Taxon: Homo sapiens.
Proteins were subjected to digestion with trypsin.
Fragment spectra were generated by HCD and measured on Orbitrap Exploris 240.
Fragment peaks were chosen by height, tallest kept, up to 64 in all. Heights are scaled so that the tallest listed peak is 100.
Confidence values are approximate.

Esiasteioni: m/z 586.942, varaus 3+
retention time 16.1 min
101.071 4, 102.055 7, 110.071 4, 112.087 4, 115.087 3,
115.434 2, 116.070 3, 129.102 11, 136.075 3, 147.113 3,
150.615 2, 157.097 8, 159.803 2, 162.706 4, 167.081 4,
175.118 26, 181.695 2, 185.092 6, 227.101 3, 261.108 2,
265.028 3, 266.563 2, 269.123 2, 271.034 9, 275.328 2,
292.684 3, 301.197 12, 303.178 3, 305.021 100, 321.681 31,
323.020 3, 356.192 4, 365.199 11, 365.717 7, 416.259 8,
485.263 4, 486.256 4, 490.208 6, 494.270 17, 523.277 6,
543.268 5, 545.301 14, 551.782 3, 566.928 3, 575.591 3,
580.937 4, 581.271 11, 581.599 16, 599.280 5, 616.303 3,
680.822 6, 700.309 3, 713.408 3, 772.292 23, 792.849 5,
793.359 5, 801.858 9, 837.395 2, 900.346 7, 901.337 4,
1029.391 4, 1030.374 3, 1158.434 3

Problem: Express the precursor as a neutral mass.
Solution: The calculation (m/z − 1.00728) × 3 returns 1757.804 Da.

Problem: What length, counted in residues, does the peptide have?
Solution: It has 14 residues.

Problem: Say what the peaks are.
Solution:
175.118  y1
301.197  y5^2+
365.717  y6^2+
494.270  y8^2+
551.782  y9^2+
616.303  y10^2+
680.822  y11^2+
772.292  b6
900.346  b7
1029.391  b8
1158.434  b9
792.849  b13^2+
292.684  y5-NH3^2+
713.408  y6-NH3
485.263  y8-H2O^2+
543.268  y9-NH3^2+
580.937  precursor-H2O^3+
581.271  precursor-NH3^3+
101.071  imm(Q)
102.055  imm(E)
112.087  imm(R-NH3)

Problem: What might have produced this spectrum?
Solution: (pyro)-QMREEDQEEAAKRR
P(correct): 0.99
Alternatives: none

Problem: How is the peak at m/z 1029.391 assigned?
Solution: Assignment for m/z 1029.391: b8, i.e. the first 8 residues (QMREEDQE), charge 1+.

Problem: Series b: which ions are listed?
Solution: b6, b7, b8, b9 and b13.

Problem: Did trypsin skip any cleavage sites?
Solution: 3 missed, following R3, K12 and R13.